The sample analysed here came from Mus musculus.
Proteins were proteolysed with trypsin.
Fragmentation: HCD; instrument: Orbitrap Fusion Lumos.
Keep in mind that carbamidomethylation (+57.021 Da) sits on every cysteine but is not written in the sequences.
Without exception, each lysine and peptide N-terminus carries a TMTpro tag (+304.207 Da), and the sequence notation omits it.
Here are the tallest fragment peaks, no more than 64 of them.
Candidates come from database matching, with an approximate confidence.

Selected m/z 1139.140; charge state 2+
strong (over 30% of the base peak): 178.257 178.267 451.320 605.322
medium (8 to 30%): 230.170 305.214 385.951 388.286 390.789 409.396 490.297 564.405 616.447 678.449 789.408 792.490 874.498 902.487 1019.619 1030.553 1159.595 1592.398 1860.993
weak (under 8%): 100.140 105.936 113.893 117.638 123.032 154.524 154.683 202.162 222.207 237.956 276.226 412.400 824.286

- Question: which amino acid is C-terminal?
  K = lysine.

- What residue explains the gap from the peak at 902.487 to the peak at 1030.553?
  They sit 128.066 apart, and that matches glutamine (Q) (residue mass 128.059).

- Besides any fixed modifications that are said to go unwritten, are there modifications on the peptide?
  None.

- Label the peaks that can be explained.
  305.214 cleaved tag, 451.320 y(1), 490.297 b(2), 564.405 y(2), 605.322 b(3), 678.449 y(3), 789.408 b(5), 792.490 y(4), 874.498 a(6), 902.487 b(6), 1019.619 y(6), 1030.553 b(7), 1159.595 b(8)

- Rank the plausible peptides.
  ANDPSLQEVNLNNIK (99%)

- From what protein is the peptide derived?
  Tropomodulin-2 (Tmod2, Q9JKK7), residues 194 to 208.

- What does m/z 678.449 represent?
  The signal at m/z 678.449 corresponds to y(3), namely the last 3 residues (NIK), charge 1+.

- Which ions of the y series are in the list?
  y1, y2, y3, y4 and y6.